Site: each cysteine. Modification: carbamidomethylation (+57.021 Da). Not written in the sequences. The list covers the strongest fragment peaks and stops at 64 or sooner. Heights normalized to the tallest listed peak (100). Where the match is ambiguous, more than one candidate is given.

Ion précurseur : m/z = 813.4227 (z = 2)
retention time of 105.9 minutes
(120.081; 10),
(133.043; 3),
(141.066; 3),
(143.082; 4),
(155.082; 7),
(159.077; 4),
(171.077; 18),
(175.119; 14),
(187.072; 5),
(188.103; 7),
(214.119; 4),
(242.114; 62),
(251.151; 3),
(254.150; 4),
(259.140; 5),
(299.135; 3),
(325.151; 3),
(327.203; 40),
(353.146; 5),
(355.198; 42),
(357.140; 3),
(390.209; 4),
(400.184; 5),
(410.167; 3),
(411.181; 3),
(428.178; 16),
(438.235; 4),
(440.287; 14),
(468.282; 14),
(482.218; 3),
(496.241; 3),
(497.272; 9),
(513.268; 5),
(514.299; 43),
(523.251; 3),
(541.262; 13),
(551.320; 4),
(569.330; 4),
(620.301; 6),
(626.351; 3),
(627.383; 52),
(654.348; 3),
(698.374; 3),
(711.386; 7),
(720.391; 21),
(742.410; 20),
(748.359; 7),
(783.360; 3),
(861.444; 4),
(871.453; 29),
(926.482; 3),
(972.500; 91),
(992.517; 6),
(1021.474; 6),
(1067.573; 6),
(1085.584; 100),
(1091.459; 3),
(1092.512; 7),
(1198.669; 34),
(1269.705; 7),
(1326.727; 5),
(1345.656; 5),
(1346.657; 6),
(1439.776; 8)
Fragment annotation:
175.119 y1 +R
514.299 y4 +PLE
627.383 y5 +I
742.410 y6 +D
871.453 y7 +E
972.500 y8 +T
1085.584 y9 +L
1198.669 y10 +I
1269.705 y11 +A
1326.727 y12 +G
1439.776 y13 +P[Oxidation]
720.391 y13^2+
187.072 b2 +GE
357.140 b4 +P[Oxidation]G
428.178 b5 +A
541.262 b6 +I
654.348 b7 +L
497.272 y4-NH3
1067.573 y9-H2O
626.351 y11-H2O^2+
711.386 y13-H2O^2+
410.167 b5-H2O
523.251 b6-H2O
159.077 a2
400.184 a5
513.268 a6
143.082 internal-P[Oxidation]G-CO
171.077 internal-P[Oxidation]G
242.114 internal-P[Oxidation]GA
355.198 internal-P[Oxidation]GAI
468.282 internal-P[Oxidation]GAIL
569.330 internal-P[Oxidation]GAILT
Peptide: GEP[Oxidation]GAILTEDIPLER
Probability: 90%
Modifications: oxidation on P3
Monoisotopic mass: 1624.8308 Da
Mass error: +0.0 ppm
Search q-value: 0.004
Protein: Collagen alpha-1(XV) chain (COL15A1, P39059)
Neutral mass: 1624.831 Da

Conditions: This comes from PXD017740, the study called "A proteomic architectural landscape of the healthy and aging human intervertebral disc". The sample was taken from Homo sapiens. Sample details: material: intervertebral disc; extract: 4M guanidine hydrochloride extract, tryptic peptides; fraction: high pH reversed-phase fraction 2. Protease used: trypsin. Fragmentation was carried out by HCD, with Orbitrap Fusion Lumos as the instrument.